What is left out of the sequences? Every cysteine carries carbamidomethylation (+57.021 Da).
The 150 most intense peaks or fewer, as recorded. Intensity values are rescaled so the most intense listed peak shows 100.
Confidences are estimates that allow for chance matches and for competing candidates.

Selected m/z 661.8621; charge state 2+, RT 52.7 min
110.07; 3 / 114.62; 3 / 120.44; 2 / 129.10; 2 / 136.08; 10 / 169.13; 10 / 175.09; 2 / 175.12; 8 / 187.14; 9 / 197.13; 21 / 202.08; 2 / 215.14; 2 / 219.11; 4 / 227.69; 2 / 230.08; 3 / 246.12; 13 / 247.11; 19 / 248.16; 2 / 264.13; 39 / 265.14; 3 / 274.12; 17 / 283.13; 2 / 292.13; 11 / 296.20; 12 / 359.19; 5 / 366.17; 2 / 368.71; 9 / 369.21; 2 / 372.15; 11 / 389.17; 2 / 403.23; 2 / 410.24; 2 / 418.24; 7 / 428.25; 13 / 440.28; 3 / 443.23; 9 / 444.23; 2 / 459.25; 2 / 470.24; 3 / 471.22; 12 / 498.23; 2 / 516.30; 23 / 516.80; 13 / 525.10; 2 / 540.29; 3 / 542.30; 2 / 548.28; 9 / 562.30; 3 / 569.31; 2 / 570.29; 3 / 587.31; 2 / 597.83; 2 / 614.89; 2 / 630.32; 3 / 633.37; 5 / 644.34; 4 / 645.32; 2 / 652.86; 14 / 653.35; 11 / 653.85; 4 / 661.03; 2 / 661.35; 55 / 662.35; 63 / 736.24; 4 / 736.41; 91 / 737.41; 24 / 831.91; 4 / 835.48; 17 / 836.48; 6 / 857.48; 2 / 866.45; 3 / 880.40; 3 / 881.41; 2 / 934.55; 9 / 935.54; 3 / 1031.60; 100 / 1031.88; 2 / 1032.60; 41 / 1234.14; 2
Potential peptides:
1. QYPVVPVHLDR, 0.99
Calculated mass: 1321.7143 Da
Mass error: -3.5 ppm
Explained intensity: 66%
Bonds covered: 8 of 10
Protein: Non-secretory ribonuclease (RNASE2, P10153)
Protein positions: 149-159
Organism: Homo sapiens
Cleavage: one end was not made by the enzyme
Order not fixed by the main ion series: P6-V7, L9-D10
Peak assignments:
y1+ 175.12
y3+ 403.23
y4+ 540.29
y6+ 736.41
y6++ 368.71
y7+ 835.48
y7++ 418.24
y8+ 934.55
y9+ 1031.60
y9++ 516.30
y10++ 597.83
b2+ 292.13
b5+ 587.31
b2-H2O+ 274.12
b3-NH3+ 372.15
b4-H2O+ 470.24
b4-NH3+ 471.22
b5-H2O+ 569.31
b5-NH3+ 570.29
a2+ 264.13
parent-H2O++ 652.86
internal PV-CO 169.13
internal PV 197.13
internal PVV 296.20
internal HLD 366.17
internal PVHLD 562.30
Imm-H 110.07
Imm-Y 136.08
a2+ M+1 265.14
y9++ M+1 516.80
parent-H2O++ M+1 653.35
parent-H2O++ M+2 653.85
y6+ M+1 737.41
y7+ M+1 836.48
y9+ M+1 1032.60

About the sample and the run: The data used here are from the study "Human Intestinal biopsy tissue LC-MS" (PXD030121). The analysed material came from Homo sapiens. Sample conditions: material: colon biopsy tissue; clinical group: severe ulcerative colitis; treatment: none (no infliximab history). The protein sample was treated with trypsin for digestion. Instrument used: Orbitrap Exploris 480. Fragmentation used: HCD.